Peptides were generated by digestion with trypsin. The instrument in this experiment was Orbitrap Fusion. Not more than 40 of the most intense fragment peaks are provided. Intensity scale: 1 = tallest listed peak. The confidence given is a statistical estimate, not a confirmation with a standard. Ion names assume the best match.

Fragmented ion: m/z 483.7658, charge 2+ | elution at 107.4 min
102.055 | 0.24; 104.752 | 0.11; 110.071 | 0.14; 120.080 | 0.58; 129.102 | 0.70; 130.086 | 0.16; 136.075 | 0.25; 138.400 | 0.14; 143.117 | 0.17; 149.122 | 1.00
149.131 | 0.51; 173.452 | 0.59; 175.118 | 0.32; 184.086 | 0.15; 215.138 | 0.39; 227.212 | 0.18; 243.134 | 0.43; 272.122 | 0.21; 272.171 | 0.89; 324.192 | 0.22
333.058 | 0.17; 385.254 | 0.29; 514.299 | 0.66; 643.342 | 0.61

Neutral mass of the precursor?
Neutral mass = 2 × (m/z − 1.00728) = 965.517 Da.

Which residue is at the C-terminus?
Arginine [R].

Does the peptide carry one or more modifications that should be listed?
Yes, the peptide has cyclisation to pyroglutamate on the N-terminus.

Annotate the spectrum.
| m/z | ion |
|---|---|
| 175.118 | y1 +R |
| 272.171 | y2 +P |
| 385.254 | y3 +I |
| 514.299 | y4 +E |
| 643.342 | y5 +E |
| 324.192 | b3 +[Gln->pyro-Glu]-QVL |
| 102.055 | imm. E |

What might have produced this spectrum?
[Gln->pyro-Glu]-QVLEEIPR
Conf.: firm

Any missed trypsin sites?
No missed cleavages.